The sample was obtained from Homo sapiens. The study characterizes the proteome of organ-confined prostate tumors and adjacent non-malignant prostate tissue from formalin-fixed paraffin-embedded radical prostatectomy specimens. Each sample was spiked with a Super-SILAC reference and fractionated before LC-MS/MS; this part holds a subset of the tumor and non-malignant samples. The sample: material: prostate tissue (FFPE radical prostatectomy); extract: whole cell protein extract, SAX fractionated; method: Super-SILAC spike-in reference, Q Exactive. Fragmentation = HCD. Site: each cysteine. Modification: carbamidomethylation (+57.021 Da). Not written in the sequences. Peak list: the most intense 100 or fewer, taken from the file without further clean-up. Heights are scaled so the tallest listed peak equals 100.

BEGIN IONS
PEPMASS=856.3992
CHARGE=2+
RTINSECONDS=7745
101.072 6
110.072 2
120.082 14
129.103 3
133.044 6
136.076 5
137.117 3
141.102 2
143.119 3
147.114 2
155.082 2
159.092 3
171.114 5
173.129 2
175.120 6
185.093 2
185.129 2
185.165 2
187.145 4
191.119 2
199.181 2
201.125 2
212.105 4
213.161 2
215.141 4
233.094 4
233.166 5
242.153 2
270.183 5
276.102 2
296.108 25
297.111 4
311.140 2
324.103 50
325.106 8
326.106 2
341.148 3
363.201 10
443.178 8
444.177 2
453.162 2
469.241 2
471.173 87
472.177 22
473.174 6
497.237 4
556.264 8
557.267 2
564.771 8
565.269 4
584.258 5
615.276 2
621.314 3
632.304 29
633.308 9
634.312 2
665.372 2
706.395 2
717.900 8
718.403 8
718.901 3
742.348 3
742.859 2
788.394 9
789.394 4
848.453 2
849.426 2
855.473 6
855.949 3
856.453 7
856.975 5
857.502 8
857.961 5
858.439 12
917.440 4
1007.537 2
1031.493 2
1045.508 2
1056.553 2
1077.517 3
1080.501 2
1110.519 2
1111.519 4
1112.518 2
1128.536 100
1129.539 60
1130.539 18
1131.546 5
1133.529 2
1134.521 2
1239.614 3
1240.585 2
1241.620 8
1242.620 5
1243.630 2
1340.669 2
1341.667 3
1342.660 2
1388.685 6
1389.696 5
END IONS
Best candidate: CYFIPNEGVPGDSTR (0.99)
Calculated monoisotopic mass: 1710.7672 Da; Order taken from the database: C1-Y2, P5-N6, G8-V9, P10-D12, S13-T14
Ions assigned:
175.120 → y1 +R
363.201 → y3 +ST
632.304 → y6 +PGD
788.394 → y8 +GV
917.440 → y9 +E
1128.536 → y11 +PN
564.771 → y11++
1241.620 → y12 +I
621.314 → y12++
1388.685 → y13 +F
324.103 → b2 +CY
471.173 → b3 +F
584.258 → b4 +I
615.276 → y6-NH3
1110.519 → y11-H2O
1111.519 → y11-NH3
556.264 → y11-NH3++
453.162 → b3-H2O
133.044 → a1
296.108 → a2
443.178 → a3
155.082 → int PG
212.105 → int PN
311.140 → int YF
341.148 → int PNE
497.237 → int PNEGV
120.082 → imm. F
136.076 → imm. Y
297.111 → a2 13C
325.106 → b2 13C
326.106 → b2 13C2
472.177 → b3 13C
565.269 → y11++ 13C
633.308 → y6 13C
634.312 → y6 13C2
789.394 → y8 13C
1112.518 → y11-NH3 13C
1129.539 → y11 13C
1130.539 → y11 13C2
1131.546 → y11 13C3
1242.620 → y12 13C
1243.630 → y12 13C2
1389.696 → y13 13C